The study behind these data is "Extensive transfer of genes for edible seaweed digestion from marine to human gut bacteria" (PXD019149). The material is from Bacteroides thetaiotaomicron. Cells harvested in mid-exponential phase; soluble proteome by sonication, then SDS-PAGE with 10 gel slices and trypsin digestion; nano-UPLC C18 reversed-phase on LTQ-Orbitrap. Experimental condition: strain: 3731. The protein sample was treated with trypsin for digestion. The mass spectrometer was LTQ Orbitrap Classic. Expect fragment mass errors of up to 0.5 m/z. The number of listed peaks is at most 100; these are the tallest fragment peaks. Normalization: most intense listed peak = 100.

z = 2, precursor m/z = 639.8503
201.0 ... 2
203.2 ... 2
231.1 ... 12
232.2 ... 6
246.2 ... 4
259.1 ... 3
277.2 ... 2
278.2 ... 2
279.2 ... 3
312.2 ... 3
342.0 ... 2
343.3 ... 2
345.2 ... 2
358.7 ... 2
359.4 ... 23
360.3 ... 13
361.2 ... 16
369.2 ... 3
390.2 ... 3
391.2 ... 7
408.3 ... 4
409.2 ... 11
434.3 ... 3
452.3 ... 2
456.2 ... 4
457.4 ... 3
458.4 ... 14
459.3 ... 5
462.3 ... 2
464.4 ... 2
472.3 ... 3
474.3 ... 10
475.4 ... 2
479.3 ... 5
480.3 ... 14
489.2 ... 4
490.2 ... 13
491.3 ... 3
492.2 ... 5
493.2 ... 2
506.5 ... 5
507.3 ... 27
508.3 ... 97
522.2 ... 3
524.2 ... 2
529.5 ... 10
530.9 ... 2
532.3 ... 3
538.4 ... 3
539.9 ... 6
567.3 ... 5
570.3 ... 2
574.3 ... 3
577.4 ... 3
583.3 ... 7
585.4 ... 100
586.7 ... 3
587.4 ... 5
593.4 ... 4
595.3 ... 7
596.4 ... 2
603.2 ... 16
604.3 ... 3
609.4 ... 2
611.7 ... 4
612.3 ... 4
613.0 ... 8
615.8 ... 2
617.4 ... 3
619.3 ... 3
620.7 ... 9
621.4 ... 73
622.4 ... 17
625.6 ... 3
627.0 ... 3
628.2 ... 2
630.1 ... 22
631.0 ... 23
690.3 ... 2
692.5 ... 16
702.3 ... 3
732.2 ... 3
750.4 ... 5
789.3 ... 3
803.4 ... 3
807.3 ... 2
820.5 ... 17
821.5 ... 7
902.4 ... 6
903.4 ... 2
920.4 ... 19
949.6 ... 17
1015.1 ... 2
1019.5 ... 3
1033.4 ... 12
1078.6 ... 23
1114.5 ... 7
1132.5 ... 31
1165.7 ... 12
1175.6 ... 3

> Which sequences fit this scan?
ISEEQYAVLVK (prob. 0.99)

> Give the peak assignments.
[(1132.5, "b10"), (631.0, "parent-H2O++"), (1078.6, "y9"), (359.4, "y3"), (920.4, "b8"), (949.6, "y8"), (820.5, "y7"), (692.5, "y6"), (458.4, "y4"), (1033.4, "b9"), (1165.7, "y10"), (529.5, "y5"), (821.5, "y7 iso1"), (902.4, "b8-H2O"), (587.4, "b5"), (750.4, "b6"), (246.2, "y2"), (312.2, "b3-H2O"), (570.3, "b5-NH3")]

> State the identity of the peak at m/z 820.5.
The signal at m/z 820.5 is annotated y7: the last 7 residues (QYAVLVK), charge 1+.

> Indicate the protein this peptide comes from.
Translation initiation factor IF-2 (infB, Q8A2A1), residues 38 to 48.